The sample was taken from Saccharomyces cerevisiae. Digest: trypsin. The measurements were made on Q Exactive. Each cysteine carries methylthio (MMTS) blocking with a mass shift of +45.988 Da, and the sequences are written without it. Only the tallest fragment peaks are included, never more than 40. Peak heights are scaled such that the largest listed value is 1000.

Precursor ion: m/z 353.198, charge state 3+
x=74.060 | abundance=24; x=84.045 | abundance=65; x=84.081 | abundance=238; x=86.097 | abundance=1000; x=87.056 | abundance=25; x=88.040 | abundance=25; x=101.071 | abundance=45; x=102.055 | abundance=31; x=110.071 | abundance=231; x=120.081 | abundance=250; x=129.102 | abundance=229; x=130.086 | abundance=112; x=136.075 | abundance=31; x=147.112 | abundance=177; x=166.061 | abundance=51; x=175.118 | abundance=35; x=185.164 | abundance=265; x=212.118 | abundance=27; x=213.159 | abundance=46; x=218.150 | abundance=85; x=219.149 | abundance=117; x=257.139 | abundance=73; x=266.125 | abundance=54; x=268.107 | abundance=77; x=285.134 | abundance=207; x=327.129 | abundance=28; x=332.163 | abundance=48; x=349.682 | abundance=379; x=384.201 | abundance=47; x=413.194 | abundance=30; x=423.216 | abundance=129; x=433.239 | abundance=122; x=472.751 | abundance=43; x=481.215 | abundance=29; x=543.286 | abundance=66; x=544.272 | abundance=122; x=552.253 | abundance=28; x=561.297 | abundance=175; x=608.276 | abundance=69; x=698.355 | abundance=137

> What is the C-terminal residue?
Lysine (K)

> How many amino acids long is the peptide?
Residue count: 9.

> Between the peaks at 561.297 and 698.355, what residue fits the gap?
The spacing of 137.058 matches histidine (H), whose residue mass is 137.059.

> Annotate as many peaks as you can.
147.112 = y1 +K, 74.060 = y1²⁺, 218.150 = y2 +A, 433.239 = y4 +SQ, 561.297 = y5 +Q, 698.355 = y6 +H, 349.682 = y6²⁺, 423.216 = y7²⁺ +F, 472.751 = y8²⁺ +V, 213.159 = b2 +LV, 129.102 = y1-H2O, 130.086 = y1-NH3, 543.286 = y5-H2O, 544.272 = y5-NH3, 185.164 = a2, 257.139 = int. FH-CO, 266.125 = int. HQ, 285.134 = int. FH, 384.201 = int. VFH, 413.194 = int. FHQ, 481.215 = int. HQSQ, 84.045 = Imm-Q-NH3, 84.081 = Imm-K-NH3, 86.097 = Imm-L/I, 101.071 = Imm-Q, 110.071 = Imm-H, 120.081 = Imm-F

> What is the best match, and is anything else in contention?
{"LVFHQSQAK": "high, 99%"}

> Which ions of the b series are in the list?
b2.

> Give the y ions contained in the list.
y1, y2, y4, y5, y6, y7 and y8.